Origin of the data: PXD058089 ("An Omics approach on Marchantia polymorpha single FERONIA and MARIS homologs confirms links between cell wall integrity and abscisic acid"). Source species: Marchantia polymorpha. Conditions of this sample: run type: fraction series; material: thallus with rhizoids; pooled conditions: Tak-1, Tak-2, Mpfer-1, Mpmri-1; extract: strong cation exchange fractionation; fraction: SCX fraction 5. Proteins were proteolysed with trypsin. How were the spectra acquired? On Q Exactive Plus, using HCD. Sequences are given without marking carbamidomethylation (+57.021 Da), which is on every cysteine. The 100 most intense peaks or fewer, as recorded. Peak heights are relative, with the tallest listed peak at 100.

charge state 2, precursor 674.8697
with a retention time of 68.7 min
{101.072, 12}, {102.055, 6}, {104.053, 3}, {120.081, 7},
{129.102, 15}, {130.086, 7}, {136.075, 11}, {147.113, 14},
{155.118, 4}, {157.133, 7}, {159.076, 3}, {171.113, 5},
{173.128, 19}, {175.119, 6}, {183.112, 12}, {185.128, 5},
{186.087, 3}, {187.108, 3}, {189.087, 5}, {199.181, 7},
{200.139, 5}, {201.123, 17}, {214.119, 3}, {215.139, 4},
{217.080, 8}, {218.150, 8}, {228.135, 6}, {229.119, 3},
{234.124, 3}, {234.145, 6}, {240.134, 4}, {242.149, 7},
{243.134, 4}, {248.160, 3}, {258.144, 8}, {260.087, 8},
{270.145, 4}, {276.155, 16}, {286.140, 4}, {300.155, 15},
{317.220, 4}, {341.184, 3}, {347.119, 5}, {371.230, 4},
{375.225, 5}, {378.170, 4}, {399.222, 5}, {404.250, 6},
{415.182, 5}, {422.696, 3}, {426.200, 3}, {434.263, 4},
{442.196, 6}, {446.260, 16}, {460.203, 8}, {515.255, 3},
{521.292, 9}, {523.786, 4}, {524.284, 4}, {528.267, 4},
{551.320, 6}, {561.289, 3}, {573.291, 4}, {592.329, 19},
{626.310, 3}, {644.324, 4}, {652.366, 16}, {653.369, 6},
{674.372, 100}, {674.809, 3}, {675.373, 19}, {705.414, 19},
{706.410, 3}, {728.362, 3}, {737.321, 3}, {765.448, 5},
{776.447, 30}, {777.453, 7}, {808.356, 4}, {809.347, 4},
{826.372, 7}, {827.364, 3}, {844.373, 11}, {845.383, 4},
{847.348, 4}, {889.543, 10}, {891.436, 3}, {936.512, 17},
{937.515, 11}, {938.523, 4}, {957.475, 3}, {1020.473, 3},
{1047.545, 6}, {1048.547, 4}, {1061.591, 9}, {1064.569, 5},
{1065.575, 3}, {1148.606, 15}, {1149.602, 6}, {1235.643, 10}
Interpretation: LSSGDIAIASSISK
Conf.: very high, 99%
Alternative assignments: none
Calculated monoisotopic mass: 1347.7246 Da
Precursor error: +0.2 ppm
Matched intensity: 36%
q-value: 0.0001
Measured neutral mass: 1347.725 Da
Annotated peaks:
y1-H2O 129.102
y1-NH3 130.086
y1 147.113
a2 173.128
b2-H2O 183.112
b2 201.123
y2 234.145
internal SGD 260.087
b3-H2O 270.145
internal GDI 286.140
internal DIA 300.155
internal SSGD 347.119
y4 434.263
b5-H2O 442.196
b5 460.203
y5 521.292
b6 573.291
y6 592.329
b7-H2O 626.310
b7 644.324
y7 705.414
y8 776.447
y8 isotope 777.453
y9 889.543
y11 1061.591
y12 1148.606
y12 isotope 1149.602
y13 1235.643